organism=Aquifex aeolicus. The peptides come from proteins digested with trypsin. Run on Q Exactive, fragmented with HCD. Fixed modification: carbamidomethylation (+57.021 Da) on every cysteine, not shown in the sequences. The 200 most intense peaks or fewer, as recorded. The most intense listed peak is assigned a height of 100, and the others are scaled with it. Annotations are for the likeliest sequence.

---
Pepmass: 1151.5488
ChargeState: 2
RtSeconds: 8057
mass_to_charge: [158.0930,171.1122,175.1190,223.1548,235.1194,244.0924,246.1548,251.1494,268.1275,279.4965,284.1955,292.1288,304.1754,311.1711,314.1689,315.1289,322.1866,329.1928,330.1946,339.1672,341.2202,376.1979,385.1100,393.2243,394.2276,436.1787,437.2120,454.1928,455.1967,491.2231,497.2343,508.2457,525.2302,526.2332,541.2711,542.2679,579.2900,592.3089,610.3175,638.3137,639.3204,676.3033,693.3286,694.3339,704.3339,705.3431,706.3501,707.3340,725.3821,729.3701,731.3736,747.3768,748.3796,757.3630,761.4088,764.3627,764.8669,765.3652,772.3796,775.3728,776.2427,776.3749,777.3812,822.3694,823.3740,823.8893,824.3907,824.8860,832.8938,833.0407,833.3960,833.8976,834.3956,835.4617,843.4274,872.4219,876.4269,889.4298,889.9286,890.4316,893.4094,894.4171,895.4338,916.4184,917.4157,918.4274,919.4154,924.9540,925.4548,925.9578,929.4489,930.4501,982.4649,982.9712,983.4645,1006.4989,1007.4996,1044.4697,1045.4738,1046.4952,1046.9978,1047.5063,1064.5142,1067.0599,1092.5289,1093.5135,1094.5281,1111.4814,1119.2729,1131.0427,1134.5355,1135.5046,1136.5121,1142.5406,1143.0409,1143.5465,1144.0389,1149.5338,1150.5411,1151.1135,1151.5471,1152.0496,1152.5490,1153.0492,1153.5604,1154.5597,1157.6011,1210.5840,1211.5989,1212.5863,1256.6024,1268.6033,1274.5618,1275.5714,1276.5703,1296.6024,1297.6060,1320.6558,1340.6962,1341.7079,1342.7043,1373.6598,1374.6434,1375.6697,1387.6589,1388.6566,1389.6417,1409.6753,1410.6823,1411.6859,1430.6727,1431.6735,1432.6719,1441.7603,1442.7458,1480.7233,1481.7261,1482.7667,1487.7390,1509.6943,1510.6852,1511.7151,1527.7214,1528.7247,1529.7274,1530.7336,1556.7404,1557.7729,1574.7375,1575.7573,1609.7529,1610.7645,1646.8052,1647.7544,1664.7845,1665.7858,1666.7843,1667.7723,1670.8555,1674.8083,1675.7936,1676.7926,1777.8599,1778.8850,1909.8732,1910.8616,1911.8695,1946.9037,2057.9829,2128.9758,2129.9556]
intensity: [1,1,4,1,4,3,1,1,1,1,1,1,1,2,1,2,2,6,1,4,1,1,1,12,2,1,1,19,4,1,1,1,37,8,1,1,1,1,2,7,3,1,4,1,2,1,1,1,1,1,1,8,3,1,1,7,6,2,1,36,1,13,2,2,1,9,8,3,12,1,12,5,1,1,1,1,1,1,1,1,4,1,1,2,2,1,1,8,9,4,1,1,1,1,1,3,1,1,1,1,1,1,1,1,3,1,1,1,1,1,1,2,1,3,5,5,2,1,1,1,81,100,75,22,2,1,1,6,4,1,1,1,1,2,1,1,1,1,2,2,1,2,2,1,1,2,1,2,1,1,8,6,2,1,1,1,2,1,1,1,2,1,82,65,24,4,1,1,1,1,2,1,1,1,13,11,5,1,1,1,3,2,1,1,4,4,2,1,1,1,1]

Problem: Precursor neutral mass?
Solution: Taking the proton mass 1.00728 off the m/z and then multiplying by 2 gives 2301.083 Da.

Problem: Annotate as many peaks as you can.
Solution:
| m/z | ion |
|---|---|
| 175.1190 | y1 +R |
| 246.1548 | y2 +A |
| 393.2243 | y3 +F |
| 508.2457 | y4 +D |
| 579.2900 | y5 +A |
| 693.3286 | y6 +N |
| 822.3694 | y7 +E |
| 893.4094 | y8 +A |
| 1006.4989 | y9 +L |
| 1210.5840 | y11 +GF |
| 1373.6598 | y12 +Y |
| 1430.6727 | y13 +G |
| 1527.7214 | y14 +P |
| 764.3627 | y14^2 |
| 1664.7845 | y15 +H |
| 832.8938 | y15^2 |
| 1777.8599 | y16 +I |
| 889.4298 | y16^2 |
| 924.9540 | y17^2 +A |
| 982.4649 | y18^2 +D |
| 1046.4952 | y20^2 +GA |
| 268.1275 | b3 +(pyro)-QVG |
| 339.1672 | b4 +A |
| 454.1928 | b5 +D |
| 525.2302 | b6 +A |
| 638.3137 | b7 +I |
| 775.3728 | b8 +H |
| 872.4219 | b9 +P |
| 929.4489 | b10 +G |
| 1149.5338 | b12 +YG |
| 1296.6024 | b13 +F |
| 1409.6753 | b14 +L |
| 1480.7233 | b15 +A |
| 1609.7529 | b16 +E |
| 1909.8732 | b19 +NAD |
| 158.0930 | y1-17 |
| 376.1979 | y3-17 |
| 491.2231 | y4-17 |
| 676.3033 | y6-17 |
| 707.3340 | y13-17^2 |
| 1509.6943 | y14-18 |
| 1510.6852 | y14-17 |
| 1647.7544 | y15-17 |
| 823.8893 | y15-18^2 |
| 1946.9037 | y18-17 |
| 436.1787 | b5-18 |
| 757.3630 | b8-18 |
| 311.1711 | a4 |
| 497.2343 | a6 |
| 610.3175 | a7 |
| 747.3768 | a8 |
| 1268.6033 | a13 |
| 1142.5406 | parent-18^2 |
| 1151.5471 | parent^2 |
| 223.1548 | int(IH-28) |
| 235.1194 | int(HP) |
| 244.0924 | int(EN) |
| 251.1494 | int(IH) |
| 314.1689 | int(LAE) |
| 315.1289 | int(AEN) |
| 322.1866 | int(AIH) |
| 437.2120 | int(DAIH) |
| 394.2276 | y3 13C |
| 455.1967 | b5 13C |
| 526.2332 | b6 13C |
| 639.3204 | b7 13C |
| 694.3339 | y6 13C |
| 748.3796 | a8 13C |
| 764.8669 | y14^2 13C |
| 765.3652 | y14^2 13C2 |
| 776.3749 | b8 13C |
| 777.3812 | b8 13C2 |
| 823.3740 | y7 13C |
| 824.3907 | y15-18^2 13C |
| 824.8860 | y15-18^2 13C2 |
| 833.3960 | y15^2 13C |
| 833.8976 | y15^2 13C2 |
| 834.3956 | y15^2 13C3 |
| 889.9286 | y16^2 13C |
| 890.4316 | y16^2 13C2 |
| 894.4171 | y8 13C |
| 925.4548 | y17^2 13C |
| 925.9578 | y17^2 13C2 |
| 930.4501 | b10 13C |
| 982.9712 | y18^2 13C |
| 983.4645 | y18^2 13C2 |
| 1007.4996 | y9 13C |
| 1046.9978 | y20^2 13C |
| 1047.5063 | y20^2 13C2 |
| 1143.0409 | parent-18^2 13C |
| 1143.5465 | parent-18^2 13C2 |
| 1144.0389 | parent-18^2 13C3 |
| 1150.5411 | b12 13C |
| 1152.0496 | parent^2 13C |
| 1152.5490 | parent^2 13C2 |
| 1153.0492 | parent^2 13C3 |
| 1297.6060 | b13 13C |
| 1410.6823 | b14 13C |
| 1411.6859 | b14 13C2 |
| 1431.6735 | y13 13C |
| 1432.6719 | y13 13C2 |
| 1481.7261 | b15 13C |
| 1528.7247 | y14 13C |
| 1529.7274 | y14 13C2 |
| 1530.7336 | y14 13C3 |
| 1610.7645 | b16 13C |
| 1665.7858 | y15 13C |
| 1666.7843 | y15 13C2 |
| 1910.8616 | b19 13C |
| 1911.8695 | b19 13C2 |

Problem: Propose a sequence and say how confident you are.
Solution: {"(pyro)-QVGADAIHPGYGFLAENADFAR": "99%"}

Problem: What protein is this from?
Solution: Biotin carboxylase (accC2, O67449), residues 71 to 92.